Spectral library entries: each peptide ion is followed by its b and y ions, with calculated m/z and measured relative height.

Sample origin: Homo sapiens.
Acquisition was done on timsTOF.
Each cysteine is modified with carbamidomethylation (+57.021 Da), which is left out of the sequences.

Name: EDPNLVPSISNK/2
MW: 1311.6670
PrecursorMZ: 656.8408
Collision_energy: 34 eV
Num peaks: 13
261.156 8 y2
342.130 7 b3
348.188 15 y3
456.173 11 b4
461.272 9 y4
548.304 7 y5
569.257 14 b5
645.357 100 y6
668.325 6 b6
744.425 38 y7
857.509 18 y8
971.552 3 y9
1068.605 5 y10

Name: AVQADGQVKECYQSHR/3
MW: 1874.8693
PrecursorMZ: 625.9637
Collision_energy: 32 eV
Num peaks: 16
299.171 26 b3
399.210 21 y3
527.268 30 y4
542.257 29 b6
554.254 17 y8++
603.788 79 y9++
690.332 17 y5
696.328 76 y11++
753.841 47 y12++
789.360 28 y13++
850.362 28 y6
851.386 22 b15++
853.389 100 y14++
979.405 31 y7
1107.500 50 y8
1206.568 43 y9

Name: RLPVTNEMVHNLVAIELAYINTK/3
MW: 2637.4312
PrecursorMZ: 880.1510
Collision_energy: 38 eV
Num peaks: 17
475.287 70 y4
589.311 87 b10++
638.351 56 y5
646.332 55 b11++
702.874 50 b12++
709.388 100 y6
752.409 67 b13++
787.927 55 b14++
810.447 31 b7
844.469 62 b15++
908.991 48 b16++
1001.051 51 b18++
1040.556 52 b9
1064.599 22 y9
1135.636 46 y10
1196.146 43 b21++
1234.704 57 y11

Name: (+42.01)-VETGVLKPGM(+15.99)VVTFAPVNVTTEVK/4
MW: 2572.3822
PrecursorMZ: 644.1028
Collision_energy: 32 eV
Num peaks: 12
375.224 54 y3
476.271 42 y4
493.779 100 y9++
577.319 40 y5
676.388 70 y6
790.430 60 y7
866.498 17 b8
889.499 22 y8
949.508 34 b18++
986.552 42 y9
1057.589 32 y10
1305.705 27 y12

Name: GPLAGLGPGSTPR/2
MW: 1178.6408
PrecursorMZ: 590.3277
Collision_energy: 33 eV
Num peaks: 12
268.166 51 b3
396.224 39 b5
517.273 36 y5
566.330 86 b7
614.326 41 y6
671.347 100 y7
784.431 48 y8
807.436 43 b10
841.453 38 y9
912.490 87 y10
1005.536 54 b12
1025.574 52 y11

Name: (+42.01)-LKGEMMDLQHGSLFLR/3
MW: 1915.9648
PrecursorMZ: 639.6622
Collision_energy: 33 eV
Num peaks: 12
435.271 44 y3
479.267 14 y8++
535.809 51 y9++
548.355 19 y4
635.388 52 y5
692.409 60 y6
815.392 55 b14++
829.468 100 y7
847.369 29 b7
957.526 89 y8
1070.611 37 y9
1185.637 32 y10

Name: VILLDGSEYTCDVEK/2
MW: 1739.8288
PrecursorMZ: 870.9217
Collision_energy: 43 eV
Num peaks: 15
213.160 60 b2
326.244 100 b3
439.328 53 b4
490.251 46 y4
554.355 21 b5
611.376 44 b6
650.281 49 y5
751.329 86 y6
827.451 21 b8
914.392 68 y7
1043.435 30 y8
1187.489 47 y10
1302.515 88 y11
1415.599 27 y12
1528.684 8 y13

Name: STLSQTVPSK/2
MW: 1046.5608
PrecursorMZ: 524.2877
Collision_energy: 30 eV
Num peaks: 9
234.145 42 y2
331.198 100 y3
430.266 50 y4
517.262 54 b5
531.314 47 y5
659.372 54 y6
746.404 98 y7
859.488 47 y8
901.463 54 b9

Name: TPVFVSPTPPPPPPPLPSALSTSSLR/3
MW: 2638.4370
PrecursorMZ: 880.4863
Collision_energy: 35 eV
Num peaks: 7
445.245 41 b4
509.780 100 y10++
728.398 47 b7
760.428 52 y15++
829.445 69 b8
906.007 68 y18++
1018.553 26 y10

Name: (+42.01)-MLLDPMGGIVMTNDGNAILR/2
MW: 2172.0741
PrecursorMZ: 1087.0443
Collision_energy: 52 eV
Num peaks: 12
287.142 86 b2
400.226 100 b3
515.253 74 b4
643.389 51 y6
743.347 50 b6
758.416 50 y7
857.390 72 b8
872.458 19 y8
973.506 22 y9
1104.547 53 y10
1373.721 100 y13
1430.742 21 y14

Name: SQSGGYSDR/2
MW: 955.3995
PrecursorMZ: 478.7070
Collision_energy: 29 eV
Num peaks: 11
216.098 6 b2
303.130 2 b3
360.151 9 b4
377.178 6 y3
417.173 5 b5
540.241 35 y4
580.236 7 b6
597.263 20 y5
654.284 33 y6
741.316 100 y7
869.375 7 y8

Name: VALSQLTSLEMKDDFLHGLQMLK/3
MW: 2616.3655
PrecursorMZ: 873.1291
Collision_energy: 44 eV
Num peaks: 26
345.204 100 y6++
391.237 63 y3
499.287 59 b5
519.296 14 y4
601.324 44 y10++
612.372 50 b6
689.401 57 y6
713.419 7 b7
722.884 59 y12++
766.387 93 b14++
788.405 29 y13++
826.460 29 y7
852.926 35 y14++
909.468 28 y15++
913.535 23 b9
939.544 25 y8
952.984 67 y16++
1003.508 35 y17++
1060.050 29 y18++
1086.613 43 y9
1114.075 56 b20++
1124.079 75 y19++
1167.595 25 y20++
1179.595 33 b21++
1201.640 46 y10
1224.137 41 y21++